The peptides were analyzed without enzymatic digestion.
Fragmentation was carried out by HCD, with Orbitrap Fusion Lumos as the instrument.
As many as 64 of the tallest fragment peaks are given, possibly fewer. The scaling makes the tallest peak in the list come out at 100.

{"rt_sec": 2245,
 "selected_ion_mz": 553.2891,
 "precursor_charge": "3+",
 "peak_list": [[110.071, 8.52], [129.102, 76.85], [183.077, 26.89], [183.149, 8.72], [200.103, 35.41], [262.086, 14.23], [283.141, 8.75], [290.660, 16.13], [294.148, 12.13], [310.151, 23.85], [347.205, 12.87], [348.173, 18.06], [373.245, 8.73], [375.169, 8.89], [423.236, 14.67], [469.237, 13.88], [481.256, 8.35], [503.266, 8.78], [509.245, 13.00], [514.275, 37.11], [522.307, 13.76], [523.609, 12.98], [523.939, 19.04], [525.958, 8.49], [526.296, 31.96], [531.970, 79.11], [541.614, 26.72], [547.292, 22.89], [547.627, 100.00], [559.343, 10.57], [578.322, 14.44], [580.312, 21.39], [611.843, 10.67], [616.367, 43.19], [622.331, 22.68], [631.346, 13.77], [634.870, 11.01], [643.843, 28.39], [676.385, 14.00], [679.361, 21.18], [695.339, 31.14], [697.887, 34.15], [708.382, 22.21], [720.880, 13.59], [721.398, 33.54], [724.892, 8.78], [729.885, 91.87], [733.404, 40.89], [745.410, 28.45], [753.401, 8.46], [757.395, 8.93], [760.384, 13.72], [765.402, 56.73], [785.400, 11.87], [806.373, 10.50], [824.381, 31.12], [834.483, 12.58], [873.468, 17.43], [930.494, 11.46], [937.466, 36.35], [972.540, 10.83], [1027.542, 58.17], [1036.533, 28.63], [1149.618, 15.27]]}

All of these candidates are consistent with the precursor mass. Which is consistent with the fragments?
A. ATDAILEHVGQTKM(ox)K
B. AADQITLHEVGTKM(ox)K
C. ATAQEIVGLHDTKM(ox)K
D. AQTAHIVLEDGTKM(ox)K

The answer is AQTAHIVLEDGTKM(ox)K, option D.

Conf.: 0.99
Fragment ions: 110.071: immonium H, 129.102: y1-H2O+, 183.077: b2-NH3+, 200.103: b2+, 283.141: b3-H2O+, 290.660: y5++, 294.148: y2+, 310.151: TAH internal, 348.173: y6++, 423.236: TAHI internal, 469.237: y8++, 509.245: b5+, 547.292: p-H2O+++, 580.312: y5+, 611.843: y11-CH4SO++, 622.331: b6+, 631.346: y6-CH4SO+, 643.843: y11++, 679.361: y12++, 695.339: y6+, 697.887: y13-CH4SO++, 720.880: y13-H2O++, 721.398: b7+, 729.885: y13++, 760.384: y7-CH4SO+, 785.400: y14-NH3++, 806.373: y7-H2O+, 824.381: y7+, 834.483: b8+, 873.468: y8-CH4SO+, 937.466: y8+, 972.540: y9-CH4SO+, 1036.533: y9+, 1149.618: y10+